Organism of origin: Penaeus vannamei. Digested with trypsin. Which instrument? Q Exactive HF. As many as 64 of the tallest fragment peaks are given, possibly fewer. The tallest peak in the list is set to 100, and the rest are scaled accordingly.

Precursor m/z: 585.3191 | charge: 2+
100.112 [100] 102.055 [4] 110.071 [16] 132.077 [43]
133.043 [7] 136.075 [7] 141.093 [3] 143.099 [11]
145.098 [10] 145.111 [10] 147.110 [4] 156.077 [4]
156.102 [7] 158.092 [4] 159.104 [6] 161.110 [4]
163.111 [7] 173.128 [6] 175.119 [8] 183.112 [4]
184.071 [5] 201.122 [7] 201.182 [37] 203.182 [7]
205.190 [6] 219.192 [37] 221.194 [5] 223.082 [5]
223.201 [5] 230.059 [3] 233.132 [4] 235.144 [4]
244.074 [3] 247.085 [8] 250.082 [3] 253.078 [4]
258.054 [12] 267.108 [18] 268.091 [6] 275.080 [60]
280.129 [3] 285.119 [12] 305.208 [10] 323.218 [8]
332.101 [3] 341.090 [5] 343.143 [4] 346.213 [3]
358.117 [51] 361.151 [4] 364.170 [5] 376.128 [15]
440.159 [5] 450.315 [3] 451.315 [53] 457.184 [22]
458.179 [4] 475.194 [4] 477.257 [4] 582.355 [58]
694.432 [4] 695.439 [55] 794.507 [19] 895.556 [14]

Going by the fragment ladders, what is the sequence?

Since the precursor at m/z 585.3191 has charge 2+, its neutral mass is 1168.624 Da.

y series, reading in from the C-terminus, initial value water plus a proton (19.018):
y1 451.315: +432.297 = K(+304.21)
y2 582.355: +131.040 = M
y3 695.439: +113.084 = L/I
y4 794.507: +99.068 = V
y5 895.556: +101.049 = T
Spacing between the final y ion and MH+: 274.07 = possibly C(+57.02) + N

Start at 1.007 (a proton) and follow the b series from the N-terminus:
b2 275.080: +274.073 = possibly C(+57.02) + N
b3 376.128: +101.048 = T
b4 475.194: +99.066 = V
What remains between the final b ion and the whole peptide (MH+, less water)? 676.43 = an unread stretch

Together the steps give <274.073>TVLMK[iTRAQ8plex], with each open stretch written as its mass. Any L could be I.

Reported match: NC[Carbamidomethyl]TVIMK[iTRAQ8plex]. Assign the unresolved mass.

274.073 = NC[Carbamidomethyl] (calculated 274.074)
Peptide mass: 1168.625 Da (calculated).

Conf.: firm
Peak labels:
b2: 275.080
y2: 582.355
y3: 695.439
y1: 451.315
b3-H2O: 358.117
b4-H2O: 457.184
y4: 794.507
b3: 376.128
y5: 895.556
b2-NH3: 258.054
a2: 247.085
internal TV: 201.122
imm C(cam): 133.043
internal TV-CO: 173.128
internal C[Carbamidomethyl]TV-H2O: 343.143
internal TV-H2O: 183.112
b4: 475.194
internal C[Carbamidomethyl]TV: 361.151